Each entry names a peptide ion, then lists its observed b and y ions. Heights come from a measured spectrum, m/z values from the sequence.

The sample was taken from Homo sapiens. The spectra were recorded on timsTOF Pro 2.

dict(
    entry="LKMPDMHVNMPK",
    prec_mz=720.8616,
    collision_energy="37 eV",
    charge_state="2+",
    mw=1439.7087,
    ms2=[(244.166, 0.189, "y2"), (373.227, 0.324, "b3"), (375.206, 0.162, "y3"), (489.249, 0.729, "y4"), (725.376, 0.729, "y6"), (856.417, 0.297, "y7"), (1068.496, 1.000, "y9"), (1199.537, 0.784, "y10")]
)

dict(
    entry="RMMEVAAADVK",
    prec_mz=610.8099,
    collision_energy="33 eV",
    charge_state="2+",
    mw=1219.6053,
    ms2=[(361.208, 0.511, "y3"), (419.189, 0.255, "b3"), (432.245, 0.117, "y4"), (503.282, 1.000, "y5"), (548.232, 0.585, "b4"), (647.300, 0.340, "b5"), (718.337, 0.117, "b6"), (789.375, 0.234, "b7"), (802.430, 0.394, "y8"), (860.412, 0.255, "b8"), (933.471, 0.415, "y9"), (975.439, 0.883, "b9"), (1064.511, 0.309, "y10"), (1074.507, 0.117, "b10")]
)

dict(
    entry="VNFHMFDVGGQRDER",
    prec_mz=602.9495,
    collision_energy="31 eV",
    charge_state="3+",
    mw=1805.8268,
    ms2=[(304.162, 0.618, "y2"), (315.147, 0.209, "b5++"), (361.187, 0.455, "b3"), (380.688, 0.636, "y6++"), (419.188, 0.091, "y3"), (458.733, 0.973, "y8++"), (498.246, 0.282, "b4"), (516.247, 0.418, "y9++"), (589.781, 0.655, "y10++"), (629.286, 0.100, "b5"), (655.301, 0.991, "y11++"), (723.831, 0.682, "y12++"), (760.370, 0.091, "y6"), (776.355, 0.091, "b6"), (797.365, 1.000, "y13++"), (816.865, 0.491, "b14++"), (817.391, 0.382, "y7"), (854.386, 0.791, "y14++"), (891.382, 0.118, "b7")]
)

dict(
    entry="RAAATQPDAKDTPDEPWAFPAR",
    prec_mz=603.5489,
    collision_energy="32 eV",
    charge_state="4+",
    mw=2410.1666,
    ms2=[(246.156, 0.552, "y2"), (299.183, 0.517, "b3"), (343.209, 1.000, "y3"), (370.220, 0.402, "b4"), (422.727, 0.494, "y7++"), (471.267, 0.310, "b5"), (490.277, 0.759, "y4"), (561.314, 0.908, "y5"), (563.286, 0.563, "b11++"), (599.326, 0.586, "b6"), (613.810, 0.529, "b12++"), (696.379, 0.276, "b7"), (719.850, 0.759, "b14++"), (747.394, 1.000, "y6"), (811.406, 0.368, "b8"), (844.446, 0.299, "y7"), (858.405, 0.954, "y15++"), (882.443, 0.425, "b9"), (973.489, 0.678, "y8"), (1185.569, 0.264, "y10"), (1286.616, 0.253, "y11")]
)

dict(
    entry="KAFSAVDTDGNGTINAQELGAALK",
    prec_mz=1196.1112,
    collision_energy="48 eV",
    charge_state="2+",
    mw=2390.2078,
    ms2=[(459.293, 0.208, "y5"), (572.377, 1.000, "y6"), (604.345, 1.000, "b6"), (935.447, 0.521, "b9"), (1014.558, 0.479, "y10"), (1456.775, 0.521, "y15"), (1562.745, 0.208, "b16")]
)

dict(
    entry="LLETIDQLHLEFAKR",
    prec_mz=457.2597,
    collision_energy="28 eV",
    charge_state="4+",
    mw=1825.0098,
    ms2=[(374.251, 0.428, "y3"), (450.756, 1.000, "y7++"), (521.319, 0.510, "y4"), (571.327, 0.714, "y9++"), (650.362, 0.510, "y5"), (763.446, 0.633, "y6"), (900.505, 0.224, "y7"), (1256.675, 0.224, "y10")]
)

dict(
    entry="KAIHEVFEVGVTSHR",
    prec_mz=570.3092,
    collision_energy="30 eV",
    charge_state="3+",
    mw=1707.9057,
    ms2=[(399.210, 0.312, "y3"), (450.282, 0.213, "b4"), (500.258, 1.000, "y4"), (579.325, 0.394, "b5"), (599.326, 0.533, "y5"), (656.347, 0.197, "y6"), (678.393, 0.402, "b6"), (699.375, 0.508, "b13++"), (755.416, 0.180, "y7"), (825.462, 0.107, "b7"), (884.458, 0.353, "y8"), (954.504, 0.090, "b8"), (1053.573, 0.353, "b9"), (1110.594, 0.188, "b10")]
)

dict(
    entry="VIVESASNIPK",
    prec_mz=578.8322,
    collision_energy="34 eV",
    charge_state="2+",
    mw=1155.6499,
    ms2=[(213.160, 0.451, "b2"), (244.166, 0.340, "y2"), (312.228, 0.424, "b3"), (441.271, 0.250, "b4"), (471.293, 0.347, "y4"), (528.303, 0.250, "b5"), (558.325, 0.326, "y5"), (629.362, 0.069, "y6"), (716.394, 0.361, "y7"), (845.436, 0.444, "y8"), (944.505, 1.000, "y9")]
)

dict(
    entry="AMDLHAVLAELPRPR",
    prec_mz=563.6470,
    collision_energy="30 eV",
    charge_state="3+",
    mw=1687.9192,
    ms2=[(272.172, 0.571, "y2"), (318.112, 0.124, "b3"), (319.708, 0.362, "y5++"), (384.230, 0.400, "y6++"), (476.290, 0.305, "y8++"), (525.326, 0.352, "y4"), (525.825, 0.876, "y9++"), (561.343, 0.943, "y10++"), (568.255, 0.581, "b5"), (629.873, 0.495, "y11++"), (638.410, 0.362, "y5"), (639.292, 0.295, "b6"), (686.415, 0.229, "y12++"), (738.360, 0.343, "b7"), (743.928, 0.095, "y13++"), (838.489, 0.105, "y7"), (851.444, 0.562, "b8"), (922.482, 1.000, "b9"), (951.573, 0.105, "y8"), (1050.642, 0.238, "y9"), (1121.679, 0.095, "y10")]
)

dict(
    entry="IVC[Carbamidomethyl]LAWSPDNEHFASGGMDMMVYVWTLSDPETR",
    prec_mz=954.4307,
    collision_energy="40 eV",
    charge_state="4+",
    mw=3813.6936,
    ms2=[(486.274, 0.295, "b4"), (502.262, 0.713, "y4"), (617.289, 0.213, "y5"), (704.321, 0.254, "y6"), (743.391, 0.377, "b6"), (817.405, 0.353, "y7"), (830.423, 1.000, "b7"), (918.453, 0.082, "y8"), (1044.451, 0.344, "b19++")]
)

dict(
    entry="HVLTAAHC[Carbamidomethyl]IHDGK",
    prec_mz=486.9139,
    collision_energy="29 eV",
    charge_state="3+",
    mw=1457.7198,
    ms2=[(237.135, 0.248, "b2"), (319.161, 0.869, "y3"), (350.219, 0.297, "b3"), (365.703, 0.531, "b7++"), (433.701, 0.276, "y7++"), (445.719, 0.393, "b8++"), (451.266, 0.752, "b4"), (456.220, 0.683, "y4"), (469.219, 0.145, "y8++"), (502.261, 0.283, "b9++"), (504.738, 0.655, "y9++"), (522.303, 0.745, "b5"), (555.261, 0.572, "y10++"), (569.304, 0.669, "y5"), (570.790, 0.331, "b10++"), (593.341, 1.000, "b6"), (611.804, 0.545, "y11++"), (628.304, 0.069, "b11++"), (729.335, 1.000, "y6"), (866.394, 0.345, "y7"), (937.431, 0.234, "y8"), (1008.468, 0.469, "y9")]
)

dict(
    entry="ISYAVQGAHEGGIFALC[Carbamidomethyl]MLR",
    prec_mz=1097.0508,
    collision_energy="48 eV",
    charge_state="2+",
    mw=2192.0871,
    ms2=[(579.274, 0.347, "y4"), (692.358, 0.153, "y5"), (1056.511, 1.000, "b10"), (1137.591, 0.319, "y10"), (1266.633, 0.153, "y11"), (1531.751, 0.167, "y14")]
)